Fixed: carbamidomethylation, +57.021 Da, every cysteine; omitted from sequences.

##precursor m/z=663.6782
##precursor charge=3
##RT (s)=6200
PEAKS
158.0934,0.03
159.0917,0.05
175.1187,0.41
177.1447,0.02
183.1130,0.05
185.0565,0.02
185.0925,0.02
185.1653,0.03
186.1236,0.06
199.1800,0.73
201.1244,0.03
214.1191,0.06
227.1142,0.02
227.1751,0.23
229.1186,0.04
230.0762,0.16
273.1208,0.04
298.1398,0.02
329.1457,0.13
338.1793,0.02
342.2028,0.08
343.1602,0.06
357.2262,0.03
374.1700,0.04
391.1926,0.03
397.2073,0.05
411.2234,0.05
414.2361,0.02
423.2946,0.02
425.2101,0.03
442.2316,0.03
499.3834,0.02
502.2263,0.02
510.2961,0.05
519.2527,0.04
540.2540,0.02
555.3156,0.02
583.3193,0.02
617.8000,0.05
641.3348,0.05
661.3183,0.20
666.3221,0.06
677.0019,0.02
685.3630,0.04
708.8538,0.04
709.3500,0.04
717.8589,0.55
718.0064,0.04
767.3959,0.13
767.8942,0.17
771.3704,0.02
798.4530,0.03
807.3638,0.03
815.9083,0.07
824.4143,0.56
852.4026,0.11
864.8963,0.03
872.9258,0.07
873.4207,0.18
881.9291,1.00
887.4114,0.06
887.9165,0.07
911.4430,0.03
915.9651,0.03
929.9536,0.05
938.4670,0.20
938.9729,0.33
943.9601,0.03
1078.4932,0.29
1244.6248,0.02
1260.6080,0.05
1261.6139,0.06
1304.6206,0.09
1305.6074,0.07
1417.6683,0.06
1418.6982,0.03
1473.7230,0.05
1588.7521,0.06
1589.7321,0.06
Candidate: LLDNVISRPEWFQTDR [99%]
Molecular formula: C89H137N25O27
Calculated monoisotopic mass: 1988.0116 Da
Backbone bonds with an ion: 13 of 15
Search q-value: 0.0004
Taxon: Cupriavidus metallidurans
Peak assignments: y1-NH3 = 158.0934; W immonium = 159.0917; y1 = 175.1187; int IS-H2O = 183.1130; int NV-CO = 186.1236; a2 = 199.1800; int IS = 201.1244; int NV = 214.1191; b2 = 227.1751; int LD = 229.1186; int DN = 230.0762; y2-NH3 = 273.1208; int DNV = 329.1457; b3 = 342.2028; int LDN = 343.1602; int ISR = 357.2262; y3-NH3 = 374.1700; y3 = 391.1926; int NVIS = 414.2361; int LDNV = 442.2316; y4-NH3 = 502.2263; y4 = 519.2527; b5 = 555.3156; y9^2 = 617.8000; y10^2 = 661.3183; y5 = 666.3221; y11-H2O^2 = 708.8538; y11-NH3^2 = 709.3500; y11^2 = 717.8589; y12^2 = 767.3959; y12^2 M+1 = 767.8942; y13-NH3^2 = 815.9083; y13^2 = 824.4143; y6 = 852.4026; y14-H2O^2 = 872.9258; y14-NH3^2 = 873.4207; y14^2 = 881.9291; y15-NH3^2 = 929.9536; y15^2 = 938.4670; y15^2 M+1 = 938.9729; y8 = 1078.4932

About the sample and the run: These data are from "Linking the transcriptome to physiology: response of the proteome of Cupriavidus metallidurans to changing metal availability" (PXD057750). In terms of species, the sample is from Cupriavidus metallidurans CH34. Conditions of this sample: medium: Tris-buffered mineral salt medium with sodium gluconate. Enzyme used for proteolysis: trypsin. The mass spectrometer used was Orbitrap Exploris 480, with HCD as the fragmentation method.